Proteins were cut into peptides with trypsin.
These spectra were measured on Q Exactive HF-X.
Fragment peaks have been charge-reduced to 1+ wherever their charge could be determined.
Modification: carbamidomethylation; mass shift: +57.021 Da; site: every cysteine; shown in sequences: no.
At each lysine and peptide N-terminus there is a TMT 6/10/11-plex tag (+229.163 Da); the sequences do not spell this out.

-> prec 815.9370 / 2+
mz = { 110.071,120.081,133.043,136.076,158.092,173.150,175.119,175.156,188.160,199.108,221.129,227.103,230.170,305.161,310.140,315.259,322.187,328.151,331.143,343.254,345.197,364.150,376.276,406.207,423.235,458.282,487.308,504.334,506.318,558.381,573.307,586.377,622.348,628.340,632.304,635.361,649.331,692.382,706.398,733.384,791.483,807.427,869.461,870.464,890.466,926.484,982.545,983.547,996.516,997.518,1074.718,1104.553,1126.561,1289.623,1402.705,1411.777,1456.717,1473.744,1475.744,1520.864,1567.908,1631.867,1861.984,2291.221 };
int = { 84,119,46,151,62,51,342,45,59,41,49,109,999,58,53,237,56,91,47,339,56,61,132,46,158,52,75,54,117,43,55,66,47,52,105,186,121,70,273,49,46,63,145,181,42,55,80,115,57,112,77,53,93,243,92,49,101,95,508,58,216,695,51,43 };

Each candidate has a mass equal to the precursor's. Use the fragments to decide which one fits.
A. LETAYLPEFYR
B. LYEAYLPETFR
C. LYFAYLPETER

B, LYEAYLPETFR.

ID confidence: very high
Fragment matches: 120.081: F immonium; 136.076: Y immonium; 158.092: y(1)-NH3; 175.119: y(1); 230.170: tag ion; 305.161: y(2)-NH3; 310.140: internal-PET-H2O; 315.259: a(1); 322.187: y(2); 328.151: internal-PET; 343.254: b(1); 364.150: internal-YEA; 406.207: y(3)-NH3; 423.235: y(3); 506.318: b(2); 632.304: y(5)-NH3; 635.361: b(3); 649.331: y(5); 706.398: b(4); 807.427: precursor-NH3^2; 869.461: b(5); 982.545: b(6); 996.516: y(8)